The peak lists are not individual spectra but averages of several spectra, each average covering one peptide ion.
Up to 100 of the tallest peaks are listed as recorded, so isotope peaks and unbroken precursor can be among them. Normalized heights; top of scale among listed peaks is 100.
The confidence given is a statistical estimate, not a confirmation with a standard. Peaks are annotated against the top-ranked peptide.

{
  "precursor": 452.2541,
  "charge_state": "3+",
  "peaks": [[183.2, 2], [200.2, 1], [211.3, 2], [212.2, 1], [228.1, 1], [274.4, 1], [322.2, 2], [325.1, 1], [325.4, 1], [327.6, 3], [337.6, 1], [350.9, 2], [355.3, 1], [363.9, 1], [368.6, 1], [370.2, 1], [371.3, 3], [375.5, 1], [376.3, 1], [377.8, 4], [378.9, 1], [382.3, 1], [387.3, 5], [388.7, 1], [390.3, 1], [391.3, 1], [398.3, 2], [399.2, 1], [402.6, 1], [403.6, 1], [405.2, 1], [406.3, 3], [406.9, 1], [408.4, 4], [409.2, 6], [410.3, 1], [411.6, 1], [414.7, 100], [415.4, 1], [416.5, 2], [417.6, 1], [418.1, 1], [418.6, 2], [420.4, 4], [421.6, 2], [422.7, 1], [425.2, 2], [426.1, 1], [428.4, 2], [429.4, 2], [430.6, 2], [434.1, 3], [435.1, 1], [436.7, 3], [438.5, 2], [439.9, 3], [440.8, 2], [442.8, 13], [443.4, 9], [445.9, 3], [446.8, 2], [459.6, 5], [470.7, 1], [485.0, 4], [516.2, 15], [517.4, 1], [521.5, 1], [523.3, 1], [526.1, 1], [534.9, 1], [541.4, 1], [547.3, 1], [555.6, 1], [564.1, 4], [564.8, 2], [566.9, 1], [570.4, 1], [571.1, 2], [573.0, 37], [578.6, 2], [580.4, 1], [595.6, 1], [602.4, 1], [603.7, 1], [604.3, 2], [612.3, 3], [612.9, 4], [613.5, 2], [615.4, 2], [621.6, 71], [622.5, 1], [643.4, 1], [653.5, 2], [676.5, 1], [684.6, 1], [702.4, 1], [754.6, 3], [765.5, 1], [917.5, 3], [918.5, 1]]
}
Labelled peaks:
m/z 387.3: y3 +IVR
m/z 653.5: y5 +HE
m/z 754.6: y6 +T
m/z 377.8: y6++
m/z 917.5: y7 +Y
m/z 459.6: y7++
m/z 573.0: y9++ +NL
m/z 621.6: y10++ +P
m/z 414.7: y10+++
m/z 211.3: b2 +LP
m/z 485.0: b8++
m/z 183.2: a2
m/z 516.2: y4 or y8++
m/z 918.5: y7 isotope
First choice: LPNLYTHEIVR - 99%
Modified residues: none
Intensity explained: 61%
Cleavages seen: 6 of 10
Protein: Myosin-52 (myo52, O94477)
Organism: Schizosaccharomyces pombe
Order taken from the database: N3-L4, H7-E8, I9-R11

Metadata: Organism(s): Schizosaccharomyces pombe. Fragmentation method: CID. Fragment m/z values are accurate only to about 0.5.